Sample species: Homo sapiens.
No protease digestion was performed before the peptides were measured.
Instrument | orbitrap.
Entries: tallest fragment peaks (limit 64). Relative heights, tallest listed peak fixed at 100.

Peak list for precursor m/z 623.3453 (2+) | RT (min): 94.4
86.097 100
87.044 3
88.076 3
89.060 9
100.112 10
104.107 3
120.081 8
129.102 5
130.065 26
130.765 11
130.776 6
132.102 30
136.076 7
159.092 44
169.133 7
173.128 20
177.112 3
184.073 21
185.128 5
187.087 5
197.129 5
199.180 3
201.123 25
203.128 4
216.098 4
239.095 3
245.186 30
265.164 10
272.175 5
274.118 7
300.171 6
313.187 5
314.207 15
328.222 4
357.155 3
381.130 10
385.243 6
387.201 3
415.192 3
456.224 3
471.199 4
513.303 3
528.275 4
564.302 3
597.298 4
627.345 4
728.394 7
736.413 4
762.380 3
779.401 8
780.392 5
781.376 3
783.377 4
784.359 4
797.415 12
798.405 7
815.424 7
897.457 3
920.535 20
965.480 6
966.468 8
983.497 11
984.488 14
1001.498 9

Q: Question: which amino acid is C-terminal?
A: That is leucine or isoleucine (L/I).

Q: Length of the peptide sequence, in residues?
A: 11 residues.

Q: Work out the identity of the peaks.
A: y1 +L (132.102) | y2 +L (245.186) | b2 +SL (201.123) | b3 +L (314.207) | b4 +A (385.243) | b5 +Q (513.303) | b6 +N (627.345) | b7 +T (728.394) | b8 +S (815.424) | b9 +W (1001.498) | b8-H2O (797.415) | b8-NH3 (798.405) | b9-H2O (983.497) | a2 (173.128) | internal LA (185.128) | internal NT (216.098) | internal WL-CO (272.175) | internal SW (274.118) | internal WL (300.171) | internal LAQ (313.187) | internal SWL (387.201) | internal AQNT (415.192) | imm(L/I) (86.097) | imm(W) (159.092)

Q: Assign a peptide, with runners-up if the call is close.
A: SLLAQNTSWLL
Certainty: high, 99%

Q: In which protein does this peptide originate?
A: Thy-1 membrane glycoprotein (THY1, P04216), residues 134 to 144.

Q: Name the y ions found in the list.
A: y1 and y2.

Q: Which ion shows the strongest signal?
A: Peak m/z 86.097 -> imm(L/I): the immonium ion of leucine or isoleucine.

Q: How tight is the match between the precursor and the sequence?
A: Referenced to the computed m/z of 623.3455, the error is -0.4 ppm.